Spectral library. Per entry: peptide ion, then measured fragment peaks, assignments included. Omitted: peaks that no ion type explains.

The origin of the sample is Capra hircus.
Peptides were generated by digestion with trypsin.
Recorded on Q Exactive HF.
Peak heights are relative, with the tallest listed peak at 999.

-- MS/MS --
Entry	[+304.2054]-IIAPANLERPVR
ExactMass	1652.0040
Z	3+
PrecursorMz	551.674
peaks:
169.097 / 368 (int AP)
175.119 / 807 (y1)
264.173 / 200 (y4^2+)
283.141 / 207 (int PAN)
371.241 / 355 (y3)
418.292 / 999 (b1)
510.312 / 148 (y4-NH3)
517.791 / 231 (y9-NH3^2+)
526.305 / 877 (y9^2+)
527.344 / 161 (y4)
531.377 / 376 (b2)
561.822 / 671 (y10^2+)
602.411 / 322 (b3)
618.365 / 436 (y11^2+)
639.357 / 226 (y5-NH3)
752.437 / 164 (y6-NH3)
866.489 / 326 (y7-NH3)
937.530 / 301 (y8-NH3)
1034.574 / 517 (y9-NH3)
1051.595 / 272 (y9)
1105.603 / 221 (y10-NH3)
1122.644 / 179 (y10)
Probability correct: 99%